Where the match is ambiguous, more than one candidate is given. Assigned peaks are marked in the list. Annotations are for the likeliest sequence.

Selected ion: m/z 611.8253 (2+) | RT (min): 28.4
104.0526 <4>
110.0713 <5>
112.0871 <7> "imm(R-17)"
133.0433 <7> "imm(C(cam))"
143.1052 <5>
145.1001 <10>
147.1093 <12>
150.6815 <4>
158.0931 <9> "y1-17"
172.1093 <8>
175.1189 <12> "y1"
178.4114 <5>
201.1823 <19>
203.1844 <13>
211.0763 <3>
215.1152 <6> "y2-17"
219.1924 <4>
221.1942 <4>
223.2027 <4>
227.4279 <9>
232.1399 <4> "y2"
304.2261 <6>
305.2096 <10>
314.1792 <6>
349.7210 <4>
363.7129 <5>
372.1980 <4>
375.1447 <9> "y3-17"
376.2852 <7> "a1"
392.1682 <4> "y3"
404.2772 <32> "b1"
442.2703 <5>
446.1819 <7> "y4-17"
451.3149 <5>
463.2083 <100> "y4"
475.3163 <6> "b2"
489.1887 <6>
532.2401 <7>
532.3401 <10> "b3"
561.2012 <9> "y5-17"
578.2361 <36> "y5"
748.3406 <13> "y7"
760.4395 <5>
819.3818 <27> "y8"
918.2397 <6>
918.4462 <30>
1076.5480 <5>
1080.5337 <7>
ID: [+304.2054]-VAGIN[+0.9840]AC[+57.0215]GR
Confidence: 0.99
Elemental formula: C43[13C]7H87N16[15N]O16S | Monoisotopic mass: 1221.6443 Da | Precursor mass error: -6.7 ppm | Intensity explained: 58% | Taxon: Capra hircus | Observed mass: 1221.636 Da

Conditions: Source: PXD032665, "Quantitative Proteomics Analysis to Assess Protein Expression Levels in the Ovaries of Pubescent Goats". Taxon: Capra hircus. Experimental condition: strain: Anhui white goat; material: ovary; itraq mix: prepubertal and pubertal ovaries. Enzyme: trypsin. Analysis was carried out on Q Exactive HF.